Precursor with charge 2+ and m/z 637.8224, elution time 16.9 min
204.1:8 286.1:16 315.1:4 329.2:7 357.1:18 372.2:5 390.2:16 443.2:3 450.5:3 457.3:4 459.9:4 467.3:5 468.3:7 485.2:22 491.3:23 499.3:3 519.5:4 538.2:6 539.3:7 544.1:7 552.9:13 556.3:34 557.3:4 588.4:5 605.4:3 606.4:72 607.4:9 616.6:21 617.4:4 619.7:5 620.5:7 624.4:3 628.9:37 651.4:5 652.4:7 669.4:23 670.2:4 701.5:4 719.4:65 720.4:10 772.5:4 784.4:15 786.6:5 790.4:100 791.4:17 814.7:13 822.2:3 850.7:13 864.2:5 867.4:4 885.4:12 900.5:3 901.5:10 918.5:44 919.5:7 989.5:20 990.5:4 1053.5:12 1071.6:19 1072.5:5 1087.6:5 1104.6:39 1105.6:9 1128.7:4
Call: GDLAQAEEASRK
Probability: 0.90
Other candidates: GLDAQAEEASRK [0.10]
Modified residues: none | Formula: C51H87N17O21 | Matched intensity: 56% | Measured neutral mass: 1273.630 Da | Order not shown by the fragments: G1-L3, E7-A9, S10-R11
Explained peaks for the leading candidate: b3 286.1; a4 329.2; b4 357.1; y3-H2O 372.2; y3 390.2; y4-H2O 443.2; a5 457.3; y8++ 459.9; b5-H2O 467.3; b5-NH3 468.3; b5 485.2; b6-NH3 539.3; b6 556.3; b6 isotope 557.3; precursor-H2O++ 628.9; y6-H2O 701.5; y6 719.4; y6 isotope 720.4; y7-H2O 772.5; y7 790.4; y7 isotope 791.4; b9-H2O 867.4; b9 885.4; y8-H2O 900.5; y8-NH3 901.5; y8 918.5; y8 isotope 919.5; y9 989.5; y9 isotope 990.5; b11 1128.7

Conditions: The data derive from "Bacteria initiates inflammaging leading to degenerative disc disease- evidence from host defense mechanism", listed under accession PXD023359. Sample source (organism): Homo sapiens. Sample conditions: clinical group: herniated disc. Digested with trypsin. Spectra were recorded on LTQ Orbitrap Velos using CID fragmentation. Fragments were measured at unit resolution, so match them within 0.5 m/z.